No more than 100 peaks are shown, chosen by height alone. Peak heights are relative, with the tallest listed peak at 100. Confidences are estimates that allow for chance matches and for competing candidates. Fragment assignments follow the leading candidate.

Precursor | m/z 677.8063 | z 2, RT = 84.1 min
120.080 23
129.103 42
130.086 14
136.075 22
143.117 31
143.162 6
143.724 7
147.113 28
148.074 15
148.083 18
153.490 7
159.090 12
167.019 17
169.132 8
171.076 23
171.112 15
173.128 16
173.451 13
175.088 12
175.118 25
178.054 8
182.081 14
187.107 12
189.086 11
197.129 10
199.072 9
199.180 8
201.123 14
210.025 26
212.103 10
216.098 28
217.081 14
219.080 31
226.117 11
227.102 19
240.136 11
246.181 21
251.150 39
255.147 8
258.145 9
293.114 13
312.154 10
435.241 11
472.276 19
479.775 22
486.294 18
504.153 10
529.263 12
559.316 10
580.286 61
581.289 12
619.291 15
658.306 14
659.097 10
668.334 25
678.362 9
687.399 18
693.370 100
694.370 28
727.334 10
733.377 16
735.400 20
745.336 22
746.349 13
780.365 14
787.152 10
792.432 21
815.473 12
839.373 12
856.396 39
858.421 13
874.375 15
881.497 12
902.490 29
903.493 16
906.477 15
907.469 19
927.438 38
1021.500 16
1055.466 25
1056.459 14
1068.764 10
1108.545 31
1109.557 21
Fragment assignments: y1 +R 175.118, y4 +YQN 580.286, y5 +L 693.370, y6 +V 792.432, y7 +N 906.477, y8 +D 1021.500, y9 +S 1108.545, a2 219.080, Y immonium 136.075, y4 M+1 581.289, y5 M+1 694.370, y9 M+1 1109.557
Leading candidate: DMSDNVLYQNR
Certainty: high, 99%
Formula: C55H87N17O21S | Theoretical neutral mass: 1353.5983 Da | Precursor error: -0.2 ppm | Explained intensity: 25% | Backbone bonds with an ion: 7 of 10 | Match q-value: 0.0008 | Protein: Highly divergent homeobox (HDX, Q7Z353) | Position in protein: 359-369 | Taxon: Homo sapiens

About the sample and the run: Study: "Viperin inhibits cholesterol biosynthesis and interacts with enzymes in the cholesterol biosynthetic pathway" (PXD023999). The sample was obtained from Homo sapiens. Experimental condition: strain: HEK293T; material: cells; genotype: 3x-FLAG empty vector; treatment: anti-FLAG pull-down; extract: anti-FLAG immunoprecipitation. Proteins were digested with trypsin. Instrument and fragmentation method: Orbitrap Fusion, HCD.